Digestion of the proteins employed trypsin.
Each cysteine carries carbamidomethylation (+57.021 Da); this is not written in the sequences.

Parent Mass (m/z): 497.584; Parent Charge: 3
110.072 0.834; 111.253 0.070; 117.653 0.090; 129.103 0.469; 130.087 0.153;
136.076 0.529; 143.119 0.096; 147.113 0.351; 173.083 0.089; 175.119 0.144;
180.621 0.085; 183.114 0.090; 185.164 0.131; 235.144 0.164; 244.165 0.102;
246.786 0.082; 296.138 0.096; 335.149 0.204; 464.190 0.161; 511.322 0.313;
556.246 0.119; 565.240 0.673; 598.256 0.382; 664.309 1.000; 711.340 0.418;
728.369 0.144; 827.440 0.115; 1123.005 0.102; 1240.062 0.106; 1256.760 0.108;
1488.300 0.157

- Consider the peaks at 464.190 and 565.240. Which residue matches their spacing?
  They sit 101.050 apart, and that matches threonine (T) (residue mass 101.048).

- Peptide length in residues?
  The peptide has 12 residues.

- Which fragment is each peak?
  175.119 [y1], 335.149 [y2], 464.190 [y3], 565.240 [y4], 664.309 [y5], 728.369 [b6], 827.440 [b7], 598.256 [b5-NH3], 711.340 [b6-NH3]

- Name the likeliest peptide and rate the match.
  QTDRNLVVTECR
Assignment confidence: very strong

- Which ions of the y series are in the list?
  y1, y2, y3, y4 and y5.

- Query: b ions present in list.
  b6 and b7.

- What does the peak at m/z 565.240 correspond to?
  The identity of the m/z 565.240 peak is y4: the last 4 residues (TECR), charge 1+.

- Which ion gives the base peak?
  m/z 664.309 is y5: the last 5 residues (VTECR), charge 1+.